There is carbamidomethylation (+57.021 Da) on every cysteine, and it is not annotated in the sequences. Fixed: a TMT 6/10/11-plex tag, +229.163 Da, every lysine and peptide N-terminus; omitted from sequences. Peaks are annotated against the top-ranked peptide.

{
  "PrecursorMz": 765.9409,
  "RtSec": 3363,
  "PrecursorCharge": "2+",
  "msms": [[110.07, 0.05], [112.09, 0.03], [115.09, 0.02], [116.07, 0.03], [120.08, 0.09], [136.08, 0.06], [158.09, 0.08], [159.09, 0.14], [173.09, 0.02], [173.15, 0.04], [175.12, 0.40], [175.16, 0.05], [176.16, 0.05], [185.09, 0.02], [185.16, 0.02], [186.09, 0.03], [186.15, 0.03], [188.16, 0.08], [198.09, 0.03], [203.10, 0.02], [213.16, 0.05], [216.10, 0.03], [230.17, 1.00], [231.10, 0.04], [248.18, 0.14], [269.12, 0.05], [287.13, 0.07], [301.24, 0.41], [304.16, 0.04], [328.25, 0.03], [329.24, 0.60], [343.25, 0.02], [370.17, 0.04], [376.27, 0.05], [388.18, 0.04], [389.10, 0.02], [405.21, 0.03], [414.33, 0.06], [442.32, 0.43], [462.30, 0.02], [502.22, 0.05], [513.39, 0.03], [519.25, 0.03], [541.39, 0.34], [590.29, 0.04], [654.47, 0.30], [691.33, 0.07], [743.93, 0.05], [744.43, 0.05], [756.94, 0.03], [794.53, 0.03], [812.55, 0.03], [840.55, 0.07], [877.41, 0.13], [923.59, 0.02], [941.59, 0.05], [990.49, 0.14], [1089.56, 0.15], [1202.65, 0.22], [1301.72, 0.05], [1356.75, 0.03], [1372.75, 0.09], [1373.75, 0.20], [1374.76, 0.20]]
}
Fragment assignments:
immonium R-17: 112.09
y1-17: 158.09
immonium W: 159.09
internal TA: 173.09
y1: 175.12
internal IV-28: 185.16
internal AN: 186.09
internal NT-18: 198.09
internal TE-28: 203.10
internal IV: 213.16
internal NT: 216.10
intact tag: 230.17
internal TE: 231.10
y2-17: 287.13
a1: 301.24
y2: 304.16
b1: 329.24
y3-17: 388.18
y3: 405.21
a2: 414.33
b2: 442.32
y4-17: 502.22
a3: 513.39
y4: 519.25
b3: 541.39
y5: 590.29
b4: 654.47
y6: 691.33
precursor-18^2: 756.94
a5: 812.55
b5: 840.55
y7: 877.41
b6-18: 923.59
b6: 941.59
y8: 990.49
y9: 1089.56
y10: 1202.65
Match: VIVLWTANTER (confidence 99%)
Chemical formula: C67[13C]4H116N17[15N]O19
Mass error: -6.3 ppm
Matched intensity: 77%
Bonds covered: 10 of 10
From protein: Inositol-3-phosphate synthase 1 (Isyna1, Q9JHU9)
Residues: 223-233
Precursor neutral mass: 1529.867 Da
Stretches of unproven order: none

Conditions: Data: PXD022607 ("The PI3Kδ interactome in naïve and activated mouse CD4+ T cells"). The sample was sourced from Mus musculus. Experimental condition: material: CD4+ T cell blasts; extract: streptavidin affinity purification; mixed: p110δ-AviTag vs control pull-down, unstimulated vs TCR-stimulated. Cleavage enzyme: trypsin. Instrument: Q Exactive Plus, HCD.